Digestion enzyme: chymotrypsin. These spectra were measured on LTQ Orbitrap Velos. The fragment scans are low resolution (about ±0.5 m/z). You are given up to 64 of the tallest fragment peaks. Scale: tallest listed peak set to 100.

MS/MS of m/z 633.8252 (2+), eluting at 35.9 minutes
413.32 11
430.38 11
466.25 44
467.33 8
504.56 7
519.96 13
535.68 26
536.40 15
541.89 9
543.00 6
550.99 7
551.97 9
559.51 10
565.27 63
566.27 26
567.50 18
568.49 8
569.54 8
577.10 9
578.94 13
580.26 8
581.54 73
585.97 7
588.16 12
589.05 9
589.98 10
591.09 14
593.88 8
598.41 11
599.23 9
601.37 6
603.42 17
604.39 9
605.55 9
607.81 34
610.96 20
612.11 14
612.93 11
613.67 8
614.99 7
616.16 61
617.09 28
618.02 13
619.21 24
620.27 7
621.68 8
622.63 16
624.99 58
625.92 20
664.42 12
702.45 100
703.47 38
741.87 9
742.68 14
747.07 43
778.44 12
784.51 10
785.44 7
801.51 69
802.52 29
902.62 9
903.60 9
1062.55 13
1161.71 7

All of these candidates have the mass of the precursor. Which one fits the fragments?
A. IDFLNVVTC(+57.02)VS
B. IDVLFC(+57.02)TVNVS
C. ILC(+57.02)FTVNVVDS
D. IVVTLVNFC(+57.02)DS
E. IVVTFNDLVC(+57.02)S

A, sequence IDFLNVVTC(+57.02)VS. Matches among the b and y ions: 10 for A, 3 for B, 1 for C, 3 for D and 3 for E.

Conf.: 0.99
Interpreted peaks: 466.25 [y4], 467.33 [y4 isotope], 565.27 [y5], 566.27 [y5 isotope], 603.42 [b5], 624.99 [precursor-H2O(2+)], 664.42 [y6], 702.45 [b6], 703.47 [b6 isotope], 778.44 [y7], 784.51 [b7-NH3], 801.51 [b7], 802.52 [b7 isotope], 902.62 [b8], 1062.55 [b9], 1161.71 [b10]